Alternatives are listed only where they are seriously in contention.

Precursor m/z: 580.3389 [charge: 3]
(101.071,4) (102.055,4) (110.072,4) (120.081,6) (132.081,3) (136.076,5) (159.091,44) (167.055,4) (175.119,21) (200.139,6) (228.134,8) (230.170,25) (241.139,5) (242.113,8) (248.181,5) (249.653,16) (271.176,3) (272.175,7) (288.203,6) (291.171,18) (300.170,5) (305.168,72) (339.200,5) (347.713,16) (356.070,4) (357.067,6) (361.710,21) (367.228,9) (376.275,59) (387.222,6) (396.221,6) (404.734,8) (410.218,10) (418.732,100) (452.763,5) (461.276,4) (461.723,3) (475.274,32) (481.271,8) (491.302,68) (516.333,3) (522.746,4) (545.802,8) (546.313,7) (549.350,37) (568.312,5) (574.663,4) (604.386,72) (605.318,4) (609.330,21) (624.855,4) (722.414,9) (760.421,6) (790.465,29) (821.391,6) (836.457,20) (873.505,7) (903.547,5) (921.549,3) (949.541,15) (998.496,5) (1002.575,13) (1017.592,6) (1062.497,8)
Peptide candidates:
1. (+229.16)-HNQINLWLDK(+229.16) | 0.99
PTMs: a TMT 6/10/11-plex tag on the N-terminus and a TMT 6/10/11-plex tag on K10
Formula: C74[13C]8H129N19[15N]2O20
Calculated mass: 1737.9932 Da
Precursor error: +1.0 ppm
Intensity explained: 72%
Backbone bonds with an ion: 9 of 9
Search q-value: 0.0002
Precursor neutral mass: 1737.995 Da
Order taken from the database: none
Fragment ions: y1+ 376.275 | y2+ 491.302 | y3+ 604.386 | y4+ 790.465 | y5+ 903.547 | y6+ 1017.592 | b1+ 367.228 | b2+ 481.271 | b2++ 241.139 | b3+ 609.330 | b3++ 305.168 | b4+ 722.414 | b4++ 361.710 | b5+ 836.457 | b5++ 418.732 | b6+ 949.541 | b6++ 475.274 | b7++ 568.312 | b8++ 624.855 | y4-NH3++ 387.222 | b5-NH3++ 410.218 | a6+ 921.549 | p-NH3+++ 574.663 | internal IN-CO 200.139 | internal IN 228.134 | internal LW-CO 272.175 | internal LW 300.170 | Q immonium 101.071 | H immonium 110.072 | W immonium 159.091 | whole tag 230.170

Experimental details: In terms of species, the sample is from Oceanidesulfovibrio marinus. Recorded for this sample: run type: fraction series; strain: CS1; material: cells. The proteins had been digested by trypsin. The mass spectrometer used was Q Exactive Plus, with HCD as the fragmentation method.